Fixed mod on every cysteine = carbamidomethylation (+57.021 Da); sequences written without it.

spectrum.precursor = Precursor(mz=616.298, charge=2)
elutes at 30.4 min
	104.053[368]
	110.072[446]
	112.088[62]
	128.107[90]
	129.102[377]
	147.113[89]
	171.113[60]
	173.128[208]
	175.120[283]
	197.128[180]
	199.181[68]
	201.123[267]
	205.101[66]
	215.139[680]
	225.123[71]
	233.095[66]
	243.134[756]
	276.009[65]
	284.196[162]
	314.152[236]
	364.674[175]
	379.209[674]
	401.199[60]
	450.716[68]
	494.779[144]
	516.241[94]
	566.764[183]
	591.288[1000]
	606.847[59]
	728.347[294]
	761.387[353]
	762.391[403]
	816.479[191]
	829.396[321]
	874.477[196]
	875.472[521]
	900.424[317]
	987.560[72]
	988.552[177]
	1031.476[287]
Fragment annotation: 104.053 (imm. M), 110.072 (imm. H), 112.088 (imm. R-17), 173.128 (a2), 175.120 (y1), 201.123 (b2), 205.101 (int. TM-28), 233.095 (int. TM), 314.152 (b3-18), 364.674 (y6^2+), 379.209 (y3), 450.716 (y8^2+), 516.241 (y9^2+), 566.764 (y10^2+), 591.288 (y5), 728.347 (y6), 829.396 (y7), 900.424 (y8), 1031.476 (y9)
Proposed sequence: VTMATHPDGFR (99%)
Modifications: none | Elemental formula: C53H82N16O16S | Explained intensity: 53% | Cleavages seen: 8 of 10 | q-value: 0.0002 | From protein: Aspartate dehydrogenase domain-containing protein (ASPDH, A6ND91) | Protein positions: 148-158 | Organism: Homo sapiens | Neutral mass: 1230.581 Da

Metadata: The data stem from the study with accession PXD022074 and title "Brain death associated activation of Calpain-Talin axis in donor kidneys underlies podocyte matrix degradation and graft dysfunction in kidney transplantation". This sample is of Homo sapiens origin. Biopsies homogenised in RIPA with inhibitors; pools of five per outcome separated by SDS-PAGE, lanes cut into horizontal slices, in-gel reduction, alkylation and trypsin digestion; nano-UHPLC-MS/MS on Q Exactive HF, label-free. The sample: run type: fraction series; material: kidney cortex biopsy, pooled; fraction: gel slice 17. The sample was digested using trypsin. Instrument | Q Exactive HF.